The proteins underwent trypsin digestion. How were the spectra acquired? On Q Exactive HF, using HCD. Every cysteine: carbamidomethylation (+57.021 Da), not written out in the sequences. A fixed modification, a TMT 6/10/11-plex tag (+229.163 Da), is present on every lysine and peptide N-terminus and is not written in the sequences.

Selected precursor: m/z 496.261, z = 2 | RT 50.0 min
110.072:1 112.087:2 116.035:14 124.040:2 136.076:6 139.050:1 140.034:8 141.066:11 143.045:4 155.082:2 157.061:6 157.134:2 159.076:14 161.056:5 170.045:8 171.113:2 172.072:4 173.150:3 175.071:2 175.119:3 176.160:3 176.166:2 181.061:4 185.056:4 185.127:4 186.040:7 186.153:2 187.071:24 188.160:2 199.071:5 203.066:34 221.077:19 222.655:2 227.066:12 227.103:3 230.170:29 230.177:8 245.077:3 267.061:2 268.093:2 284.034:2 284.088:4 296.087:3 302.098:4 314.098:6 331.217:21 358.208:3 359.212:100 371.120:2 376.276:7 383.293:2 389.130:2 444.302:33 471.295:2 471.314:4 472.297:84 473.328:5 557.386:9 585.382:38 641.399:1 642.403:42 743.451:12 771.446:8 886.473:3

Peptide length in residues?
7 residues in total.

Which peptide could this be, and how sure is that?
  EILGEDS [almost certain, 99%]

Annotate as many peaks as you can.
221.077 y2+, 359.212 b1+, 472.297 b2+, 585.382 b3+, 642.403 b4+, 771.446 b5+, 886.473 b6+, 203.066 y2-H2O+, 389.130 y4-H2O+, 331.217 a1+, 444.302 a2+, 557.386 a3+, 743.451 a5+, 159.076 internal GE-CO, 171.113 internal LG, 187.071 internal GE, 227.066 internal ED-H2O, 245.077 internal ED, 284.088 internal GED-H2O, 302.098 internal GED, 230.170 cleaved tag

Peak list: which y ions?
y2.